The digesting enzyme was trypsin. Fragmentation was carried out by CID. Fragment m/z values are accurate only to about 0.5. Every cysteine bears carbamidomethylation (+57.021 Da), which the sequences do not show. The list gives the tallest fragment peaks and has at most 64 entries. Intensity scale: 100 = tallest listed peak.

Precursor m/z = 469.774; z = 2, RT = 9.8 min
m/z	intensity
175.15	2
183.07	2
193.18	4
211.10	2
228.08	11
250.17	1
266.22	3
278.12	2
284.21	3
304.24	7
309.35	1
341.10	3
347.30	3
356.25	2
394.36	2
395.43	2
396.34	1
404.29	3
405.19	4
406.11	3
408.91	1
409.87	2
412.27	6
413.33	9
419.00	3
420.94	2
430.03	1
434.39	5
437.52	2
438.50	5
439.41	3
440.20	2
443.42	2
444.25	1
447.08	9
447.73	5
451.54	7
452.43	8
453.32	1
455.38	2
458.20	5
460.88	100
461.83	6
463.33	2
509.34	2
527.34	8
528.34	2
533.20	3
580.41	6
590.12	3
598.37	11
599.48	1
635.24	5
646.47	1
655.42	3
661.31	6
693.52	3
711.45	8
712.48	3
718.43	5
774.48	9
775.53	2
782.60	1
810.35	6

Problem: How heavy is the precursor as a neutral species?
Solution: 937.533 Da, where the mass equals 2 times (m/z − 1.00728).

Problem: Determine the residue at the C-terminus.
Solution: Lysine (K).

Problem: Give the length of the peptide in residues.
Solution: Number of residues: 8.

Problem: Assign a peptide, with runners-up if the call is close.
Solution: LNIADKHK
Estimated probability: 99%

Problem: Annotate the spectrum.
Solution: y(2) = 284.21; y(5) = 598.37; y(6) = 711.45; y(7)²⁺ = 413.33; b(2) = 228.08; b(6) = 655.42; y(2)-H2O = 266.22; y(5)-H2O = 580.41; y(6)-H2O = 693.52; b(7)-H2O = 774.48; y(4) or b(5) = 527.34; precursor-H2O²⁺ = 460.88; y(5) M+1 = 599.48; y(6) M+1 = 712.48